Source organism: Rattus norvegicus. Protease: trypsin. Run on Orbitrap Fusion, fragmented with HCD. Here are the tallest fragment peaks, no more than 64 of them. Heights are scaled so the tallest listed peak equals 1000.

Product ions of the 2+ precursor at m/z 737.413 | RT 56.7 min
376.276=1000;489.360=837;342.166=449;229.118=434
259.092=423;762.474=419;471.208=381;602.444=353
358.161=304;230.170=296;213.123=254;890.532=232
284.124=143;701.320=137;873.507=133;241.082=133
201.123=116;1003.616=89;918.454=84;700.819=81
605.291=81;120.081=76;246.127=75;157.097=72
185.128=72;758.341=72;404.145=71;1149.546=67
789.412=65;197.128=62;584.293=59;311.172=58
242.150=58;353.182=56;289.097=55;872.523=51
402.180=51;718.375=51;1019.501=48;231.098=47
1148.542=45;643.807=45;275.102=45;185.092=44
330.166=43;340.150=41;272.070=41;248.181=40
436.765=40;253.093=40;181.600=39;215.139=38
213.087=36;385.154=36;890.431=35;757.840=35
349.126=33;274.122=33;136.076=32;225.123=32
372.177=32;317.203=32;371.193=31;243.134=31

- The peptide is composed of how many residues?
  10 residues.

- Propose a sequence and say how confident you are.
  [+42.0106]-AVEELQC[+57.0215]IIK[+229.1629]
Reliability: 99%
Competing matches: none close

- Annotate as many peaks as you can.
  185.128  a(2)
201.123  int. VE-CO
213.123  b(2)
215.139  int. EL-CO
225.123  int. EL-H2O
229.118  int. VE
230.170  tag ion
231.098  int. EE-CO
241.082  int. EE-H2O
242.150  int. LQ
243.134  int. EL
246.127  int. C[+57.0215]I-CO
259.092  int. EE
274.122  int. C[+57.0215]I
289.097  int. QC[+57.0215]
340.150  int. VEE-H2O
342.166  b(3)
353.182  int. ELQ-H2O
358.161  int. VEE
371.193  int. ELQ
372.177  int. EEL
376.276  y(1)
402.180  int. LQC[+57.0215]
471.208  b(4)
489.360  y(2)
584.293  b(5)
602.444  y(3)
762.474  y(4)
873.507  y(5)-NH3
890.532  y(5)
1003.616  y(6)

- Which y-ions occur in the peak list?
  y1, y2, y3, y4, y5 and y6.